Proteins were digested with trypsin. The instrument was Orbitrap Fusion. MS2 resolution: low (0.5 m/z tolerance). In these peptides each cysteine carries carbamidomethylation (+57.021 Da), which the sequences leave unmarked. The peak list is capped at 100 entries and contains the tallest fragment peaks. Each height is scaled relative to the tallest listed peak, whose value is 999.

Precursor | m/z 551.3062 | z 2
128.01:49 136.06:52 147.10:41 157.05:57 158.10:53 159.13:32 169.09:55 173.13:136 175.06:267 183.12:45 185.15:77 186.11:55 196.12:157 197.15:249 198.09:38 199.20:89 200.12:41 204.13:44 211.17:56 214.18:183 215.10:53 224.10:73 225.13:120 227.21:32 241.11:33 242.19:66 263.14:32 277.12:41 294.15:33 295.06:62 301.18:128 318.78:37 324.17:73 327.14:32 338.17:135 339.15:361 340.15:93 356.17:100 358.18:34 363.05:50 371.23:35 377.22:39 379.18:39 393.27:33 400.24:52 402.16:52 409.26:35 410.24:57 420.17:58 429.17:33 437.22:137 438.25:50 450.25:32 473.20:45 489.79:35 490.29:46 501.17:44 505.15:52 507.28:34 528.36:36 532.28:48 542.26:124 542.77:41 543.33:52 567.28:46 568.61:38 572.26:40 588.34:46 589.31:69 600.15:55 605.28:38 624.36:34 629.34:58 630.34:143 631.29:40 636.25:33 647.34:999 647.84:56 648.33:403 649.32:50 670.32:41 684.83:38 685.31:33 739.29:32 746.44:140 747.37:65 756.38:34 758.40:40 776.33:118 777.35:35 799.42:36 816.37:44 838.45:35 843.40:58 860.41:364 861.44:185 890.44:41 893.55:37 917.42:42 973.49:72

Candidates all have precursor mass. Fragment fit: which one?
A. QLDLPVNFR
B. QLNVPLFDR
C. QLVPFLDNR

Candidate B, QLNVPLFDR. A count of matched b and y ions gives 5 for A, 9 for B and 5 for C.

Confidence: very strong, 99%
Labelled peaks:
y_1-H2O 157.05
y_1 175.06
a_2 214.18
b_2-H2O 224.10
b_2-NH3 225.13
b_2 242.19
b_3-H2O 338.17
b_3-NH3 339.15
b_3 356.17
y_3-NH3 420.17
y_3 437.22
y_4-H2O 532.28
parent-H2O^2+ 542.26
y_5-H2O 629.34
y_5-NH3 630.34
y_5-NH3 isotope 631.29
y_5 647.34
y_6 746.44
y_6 isotope 747.37
y_7-NH3 843.40
y_7 860.41
y_7 isotope 861.44
y_8 973.49